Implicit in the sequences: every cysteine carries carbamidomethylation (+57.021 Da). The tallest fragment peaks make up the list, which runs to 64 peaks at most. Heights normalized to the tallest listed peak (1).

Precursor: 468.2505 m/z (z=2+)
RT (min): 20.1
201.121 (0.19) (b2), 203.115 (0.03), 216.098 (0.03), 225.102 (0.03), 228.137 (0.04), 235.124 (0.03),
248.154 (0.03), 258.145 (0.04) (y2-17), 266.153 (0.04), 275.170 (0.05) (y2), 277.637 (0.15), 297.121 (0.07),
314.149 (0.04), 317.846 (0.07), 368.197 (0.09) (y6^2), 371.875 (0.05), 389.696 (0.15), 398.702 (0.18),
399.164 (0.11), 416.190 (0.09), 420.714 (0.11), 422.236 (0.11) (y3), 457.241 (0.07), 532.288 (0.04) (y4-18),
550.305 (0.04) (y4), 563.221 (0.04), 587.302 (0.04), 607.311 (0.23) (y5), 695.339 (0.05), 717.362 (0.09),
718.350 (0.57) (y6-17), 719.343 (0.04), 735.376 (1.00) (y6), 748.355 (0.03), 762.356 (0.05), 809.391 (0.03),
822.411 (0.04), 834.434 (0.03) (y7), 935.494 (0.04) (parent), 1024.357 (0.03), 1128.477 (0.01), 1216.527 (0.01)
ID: TVQGQFQK
Confidence: secure, 99%
Modified residues: none | Chemical formula: C41H66N12O13 | Precursor error: -0.8 ppm | Intensity explained: 58% | Cleavages seen: 6 of 7 | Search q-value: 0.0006

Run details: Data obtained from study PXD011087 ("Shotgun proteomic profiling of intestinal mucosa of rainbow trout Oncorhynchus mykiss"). Organism of origin: Oncorhynchus mykiss. Recorded for this sample: material: posterior intestinal mucosa; treatment: mock exposure (sterile tryptic soya broth); time: 3 days post exposure; extract: FASP tryptic digest. Proteolysis was carried out with trypsin. MS/MS acquired on TripleTOF 5600.